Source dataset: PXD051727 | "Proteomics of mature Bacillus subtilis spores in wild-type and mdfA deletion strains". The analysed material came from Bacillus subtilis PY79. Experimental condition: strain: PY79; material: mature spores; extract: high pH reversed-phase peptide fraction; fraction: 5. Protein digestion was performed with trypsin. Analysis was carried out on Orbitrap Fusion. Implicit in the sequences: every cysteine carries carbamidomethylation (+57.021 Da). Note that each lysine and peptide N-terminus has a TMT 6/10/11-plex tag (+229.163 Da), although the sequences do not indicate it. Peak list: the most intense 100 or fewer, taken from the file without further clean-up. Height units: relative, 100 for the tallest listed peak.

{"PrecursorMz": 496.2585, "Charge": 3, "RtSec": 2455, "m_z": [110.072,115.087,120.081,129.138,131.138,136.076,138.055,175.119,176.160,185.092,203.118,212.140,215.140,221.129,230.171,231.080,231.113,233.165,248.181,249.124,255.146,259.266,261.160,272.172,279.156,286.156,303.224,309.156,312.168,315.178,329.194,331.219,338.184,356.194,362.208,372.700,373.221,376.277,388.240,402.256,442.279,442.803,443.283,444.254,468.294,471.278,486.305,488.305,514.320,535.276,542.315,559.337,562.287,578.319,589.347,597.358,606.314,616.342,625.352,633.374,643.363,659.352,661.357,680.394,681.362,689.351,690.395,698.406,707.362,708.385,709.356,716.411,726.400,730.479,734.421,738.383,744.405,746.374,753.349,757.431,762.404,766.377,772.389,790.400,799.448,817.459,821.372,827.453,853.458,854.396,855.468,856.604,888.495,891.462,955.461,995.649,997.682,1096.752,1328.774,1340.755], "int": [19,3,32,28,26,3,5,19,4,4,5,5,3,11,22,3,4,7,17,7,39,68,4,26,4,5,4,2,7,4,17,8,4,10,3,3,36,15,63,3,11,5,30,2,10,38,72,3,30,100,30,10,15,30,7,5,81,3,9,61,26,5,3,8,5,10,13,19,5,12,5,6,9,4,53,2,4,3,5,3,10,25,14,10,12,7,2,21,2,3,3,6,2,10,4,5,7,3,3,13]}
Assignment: TGM(+15.99)AM(+15.99)TFITPR [almost certain]
Mods: oxidation on M3 and oxidation on M5; Molecular formula: C61[13C]4H108N15[15N]O19S2; Cleavages seen: 10 of 10; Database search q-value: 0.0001; Species: Bacillus subtilis; Measured neutral mass: 1485.754 Da; Residues whose order the peaks leave open: none
What each peak is: 120.08 imm(F), 129.14 tag reporter, 131.14 tag reporter, 175.12 y1, 215.14 int. IT, 221.13 int. TF-CO, 230.17 cleaved tag, 231.11 int. TF-H2O, 233.17 int. FI-CO, 249.12 int. TF, 255.15 y2-NH3, 261.16 int. FI, 272.17 y2, 303.22 a1, 331.22 b1, 356.19 y3-NH3, 362.21 int. TFI, 373.22 y3, 388.24 b2, 468.29 y4-H2O, 471.28 b3-CH4SO, 486.31 y4, 535.28 b3, 542.32 b4-CH4SO, 578.32 a4, 606.31 b4, 616.34 y5-NH3, 633.37 y5, 689.35 b5-CH4SO, 716.41 y6-H2O, 734.42 y6, 753.35 b5, 790.40 b6-CH4SO, 817.46 y7-CH4SO, 854.40 b6, 888.50 y8-CH4SO